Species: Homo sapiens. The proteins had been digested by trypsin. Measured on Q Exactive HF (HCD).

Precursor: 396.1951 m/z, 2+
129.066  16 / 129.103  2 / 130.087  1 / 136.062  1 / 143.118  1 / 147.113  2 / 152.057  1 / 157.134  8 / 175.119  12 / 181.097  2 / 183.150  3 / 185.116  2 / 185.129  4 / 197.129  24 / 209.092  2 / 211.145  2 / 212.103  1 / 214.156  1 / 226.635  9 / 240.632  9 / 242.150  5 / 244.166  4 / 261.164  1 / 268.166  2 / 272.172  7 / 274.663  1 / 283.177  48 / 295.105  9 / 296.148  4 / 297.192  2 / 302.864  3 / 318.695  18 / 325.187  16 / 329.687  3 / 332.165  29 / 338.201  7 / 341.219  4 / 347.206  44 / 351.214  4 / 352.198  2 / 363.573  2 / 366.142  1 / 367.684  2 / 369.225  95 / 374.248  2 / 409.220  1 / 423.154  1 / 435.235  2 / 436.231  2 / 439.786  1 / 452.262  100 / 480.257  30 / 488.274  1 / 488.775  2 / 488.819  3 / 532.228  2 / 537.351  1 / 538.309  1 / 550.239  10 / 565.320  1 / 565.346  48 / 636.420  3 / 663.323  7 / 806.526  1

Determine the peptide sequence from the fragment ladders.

The precursor's neutral mass is 790.376 Da, given m/z 396.1951 and charge 2+.

y-ion series, C-terminus onward, starting at 19.018 (water plus a proton):
y1 175.119: +156.101 = R
y2 272.172: +97.053 = P
y3 369.225: +97.053 = P
y4 550.239: +181.014 = T(+79.97)
y5 663.323: +113.084 = L/I
Taking the last y ion from MH+ leaves 128.06 = possibly Q, or A + G (order not shown)

b series, reading in from the N-terminus, initial value a proton (1.007):
b ion 129.066: +128.059 = possibly Q, or A + G (order not shown)
b ion 242.150: +113.084 = L/I

Reading, N- to C-terminus: [gap 128.059]LT(ph)PPR (unresolved stretches are given as masses). Any L could be I.

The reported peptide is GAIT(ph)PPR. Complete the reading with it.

GA accounts for the 128.059 gap (calc. 128.059).
The peptide's calculated mass is 790.374 Da.

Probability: 0.99
Peak assignments:
175.119 y1 +R
272.172 y2 +P
369.225 y3 +P
550.239 y4 +T(ph)
663.323 y5 +I
332.165 y5++
367.684 y6++ +A
129.066 b2 +GA
242.150 b3 +I
351.214 y3-H2O
352.198 y3-NH3
452.262 y4-H3PO4
532.228 y4-H2O
226.635 y4-H3PO4++
565.346 y5-H3PO4
283.177 y5-H3PO4++
318.695 y6-H3PO4++
325.187 b4-H3PO4
214.156 a3
347.206 precursor-H3PO4++
157.134 internal-AI-CO
185.129 internal-AI
295.105 internal-IT(ph)
366.142 internal-AIT(ph)